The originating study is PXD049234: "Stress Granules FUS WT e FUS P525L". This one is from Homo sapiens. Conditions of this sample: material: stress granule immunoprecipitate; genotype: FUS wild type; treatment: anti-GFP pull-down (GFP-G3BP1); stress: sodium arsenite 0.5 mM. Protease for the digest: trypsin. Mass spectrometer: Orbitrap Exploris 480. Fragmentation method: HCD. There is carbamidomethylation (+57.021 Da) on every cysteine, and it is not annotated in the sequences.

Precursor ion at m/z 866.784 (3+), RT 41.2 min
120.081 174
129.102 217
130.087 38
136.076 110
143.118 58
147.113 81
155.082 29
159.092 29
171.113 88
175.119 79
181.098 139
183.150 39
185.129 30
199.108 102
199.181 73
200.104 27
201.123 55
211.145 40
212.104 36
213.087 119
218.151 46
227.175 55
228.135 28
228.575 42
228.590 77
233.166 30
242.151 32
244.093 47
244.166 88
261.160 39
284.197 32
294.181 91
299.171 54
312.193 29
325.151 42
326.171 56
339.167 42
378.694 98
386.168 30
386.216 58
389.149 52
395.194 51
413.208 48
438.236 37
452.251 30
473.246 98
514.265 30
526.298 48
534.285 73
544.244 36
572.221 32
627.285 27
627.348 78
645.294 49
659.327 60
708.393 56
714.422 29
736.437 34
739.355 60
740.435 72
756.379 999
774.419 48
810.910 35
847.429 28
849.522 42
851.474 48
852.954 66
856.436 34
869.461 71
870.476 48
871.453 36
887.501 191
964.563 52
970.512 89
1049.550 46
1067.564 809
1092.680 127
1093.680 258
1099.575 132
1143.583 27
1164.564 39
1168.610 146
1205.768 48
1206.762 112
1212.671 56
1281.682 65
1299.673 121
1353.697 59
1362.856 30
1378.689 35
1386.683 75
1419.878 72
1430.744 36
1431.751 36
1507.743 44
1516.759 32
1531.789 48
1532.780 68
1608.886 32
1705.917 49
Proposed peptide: IKDNGVLFPDISMTPTIPWSPNR, 99%
Chemical formula: C118H184N30O34S | Explained intensity: 62% | Bond coverage: 14 of 22 | Protein: Probable helicase with zinc finger domain (HELZ, P42694) | Organism: Homo sapiens | Precursor neutral mass: 2597.330 Da | Stretches of unproven order: I1-V6, P9-D10, S12-M13, P21-N22
Interpreted peaks: imm F 120.081 | imm W 159.092 | internal TP-CO 171.113 | y1 175.119 | internal TP-H2O 181.098 | internal IP-CO 183.150 | internal TP 199.108 | internal IS 201.123 | internal IP 211.145 | internal PN 212.104 | internal PD 213.087 | internal LF-CO 233.166 | internal LF 261.160 | internal PTI-H2O 294.181 | internal PTI 312.193 | internal PDI 326.171 | y6(2+) 378.694 | internal DNGV 386.168 | y3 386.216 | y4 473.246 | y9(2+) 534.285 | internal PDISM 544.244 | b6 627.348 | internal PDISMT 645.294 | y5 659.327 | y6-NH3 739.355 | b7 740.435 | y6 756.379 | y15-H2O(2+) 847.429 | y15(2+) 856.436 | y7 869.461 | b8-NH3 870.476 | b8 887.501 | y8 970.512 | y9-H2O 1049.550 | y9 1067.564 | b10 1099.575 | y10 1168.610 | b11 1212.671 | b12-H2O 1281.682 | precursor(2+) 1299.673 | y12 1386.683 | b13 1430.744 | b13 isotope 1431.751 | b14 1531.789 | b14 isotope 1532.780